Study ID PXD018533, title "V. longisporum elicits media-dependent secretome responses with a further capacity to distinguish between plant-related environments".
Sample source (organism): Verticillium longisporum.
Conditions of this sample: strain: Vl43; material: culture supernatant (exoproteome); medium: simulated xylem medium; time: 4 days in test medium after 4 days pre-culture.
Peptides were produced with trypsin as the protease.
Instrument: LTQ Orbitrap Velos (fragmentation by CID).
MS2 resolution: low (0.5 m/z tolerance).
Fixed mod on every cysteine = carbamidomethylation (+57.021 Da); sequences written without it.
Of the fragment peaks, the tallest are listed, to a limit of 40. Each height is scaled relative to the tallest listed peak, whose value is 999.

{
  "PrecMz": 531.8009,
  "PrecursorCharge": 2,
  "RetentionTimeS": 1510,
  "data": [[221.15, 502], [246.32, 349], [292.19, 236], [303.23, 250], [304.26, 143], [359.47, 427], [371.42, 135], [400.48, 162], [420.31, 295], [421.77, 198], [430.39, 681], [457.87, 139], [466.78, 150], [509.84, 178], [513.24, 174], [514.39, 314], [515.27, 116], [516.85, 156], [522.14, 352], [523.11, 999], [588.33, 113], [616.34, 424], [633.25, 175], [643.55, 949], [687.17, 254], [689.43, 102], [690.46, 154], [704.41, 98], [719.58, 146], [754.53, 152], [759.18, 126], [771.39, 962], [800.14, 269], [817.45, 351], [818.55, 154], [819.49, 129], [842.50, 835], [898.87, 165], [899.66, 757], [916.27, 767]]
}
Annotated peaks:
y2 +VK 246.32
y3 +L 359.47
y4 +A 430.39
y6 +NV 643.55
y7 +Q 771.39
y8 +A 842.50
y8++ 421.77
y9 +G 899.66
b2 +YG 221.15
b3 +A 292.19
b4 +Q 420.31
b6 +NV 633.25
b7 +A 704.41
b8 +L 817.45
y7-NH3 754.53
prec-H2O++ 523.11
b8 isotope 818.55
Best match: YGAQNVALVK
ID confidence: secure
Monoisotopic mass: 1061.5869 Da
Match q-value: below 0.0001
Residues the ladder does not order: N5-V6, V9-K10